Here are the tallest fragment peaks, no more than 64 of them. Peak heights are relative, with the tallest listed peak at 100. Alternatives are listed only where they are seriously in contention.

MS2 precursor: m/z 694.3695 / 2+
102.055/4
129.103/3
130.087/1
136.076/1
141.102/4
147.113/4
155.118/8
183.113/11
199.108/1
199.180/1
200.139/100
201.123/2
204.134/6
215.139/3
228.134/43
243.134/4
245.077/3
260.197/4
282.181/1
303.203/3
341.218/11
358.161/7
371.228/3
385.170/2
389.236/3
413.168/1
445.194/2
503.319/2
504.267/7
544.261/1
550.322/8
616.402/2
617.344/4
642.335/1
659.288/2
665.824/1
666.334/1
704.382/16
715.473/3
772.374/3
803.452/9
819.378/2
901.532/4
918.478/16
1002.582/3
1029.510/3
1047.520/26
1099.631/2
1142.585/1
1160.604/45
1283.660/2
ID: NILEDVSLDELK, very strong
Modifications: none; Elemental formula: C60H102N14O23; Precursor error: +0.2 ppm; Explained intensity: 84%; From protein: Midasin (MDN1, Q9NU22); Protein positions: 2872-2883
Fragment assignments:
102.055	E immonium
129.103	y1-H2O
130.087	y1-NH3
147.113	y1
183.113	internal SL-H2O
200.139	a2
201.123	internal SL
215.139	internal LE-CO
228.134	b2
243.134	internal LE
245.077	internal ED
260.197	y2
341.218	b3
358.161	internal LED
371.228	y3-H2O
389.236	y3
445.194	internal SLDE
504.267	y4
617.344	y5
704.382	y6
803.452	y7
918.478	y8
1029.510	y9-H2O
1047.520	y9
1142.585	y10-H2O
1160.604	y10

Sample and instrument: Biological source: Homo sapiens. Sample details: run type: fraction series; strain: Hep3B; material: cells; health: hepatocellular carcinoma; method: Q Exactive, data-dependent LC-MS/MS; fraction: fraction 1. Fragmentation | HCD.